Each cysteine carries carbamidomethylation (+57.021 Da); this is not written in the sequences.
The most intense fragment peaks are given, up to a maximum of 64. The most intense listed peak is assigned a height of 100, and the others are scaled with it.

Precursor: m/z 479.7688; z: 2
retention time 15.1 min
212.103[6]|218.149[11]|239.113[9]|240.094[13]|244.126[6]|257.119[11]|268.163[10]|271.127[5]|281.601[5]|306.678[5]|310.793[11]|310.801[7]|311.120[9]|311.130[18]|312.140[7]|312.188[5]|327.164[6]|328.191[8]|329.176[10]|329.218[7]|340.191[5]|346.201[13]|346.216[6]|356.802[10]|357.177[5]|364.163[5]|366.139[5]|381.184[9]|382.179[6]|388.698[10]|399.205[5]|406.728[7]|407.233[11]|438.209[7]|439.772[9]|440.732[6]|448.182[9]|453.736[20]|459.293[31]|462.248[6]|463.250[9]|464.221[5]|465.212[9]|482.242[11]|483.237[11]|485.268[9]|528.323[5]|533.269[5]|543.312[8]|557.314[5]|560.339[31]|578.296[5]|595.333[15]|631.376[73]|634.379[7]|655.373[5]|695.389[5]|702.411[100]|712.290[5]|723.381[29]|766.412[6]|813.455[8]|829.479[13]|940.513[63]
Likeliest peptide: QQAATLQAK, confident, 99%
Mods: none; Molecular formula: C40H71N13O14; Monoisotopic mass: 957.5243 Da; Precursor mass error: -1.4 ppm; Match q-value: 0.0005; From protein: OmpH-like outer membrane protein (CCNA_01991, A0A0H3C992); Observed mass: 957.523 Da; Specificity: one end was not made by the enzyme; Residues whose order the peaks leave open: L6-Q7, A8-K9
Peak identities: 218.149 y2; 459.293 y4; 560.339 y5; 631.376 y6; 702.411 y7; 329.176 y3-NH3; 543.312 y5-NH3; 813.455 y8-NH3; 406.728 y8-H2O++; 239.113 b2-H2O; 240.094 b2-NH3; 311.130 b3-NH3; 381.184 b4-H2O; 482.242 b5-H2O; 723.381 b7-H2O

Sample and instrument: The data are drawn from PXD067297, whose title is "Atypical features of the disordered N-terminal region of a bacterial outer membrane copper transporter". This sample is of Caulobacter vibrioides NA1000 origin. The sample: strain: NA1000; medium: PYE. Enzyme: trypsin. Spectrometer: timsTOF Pro.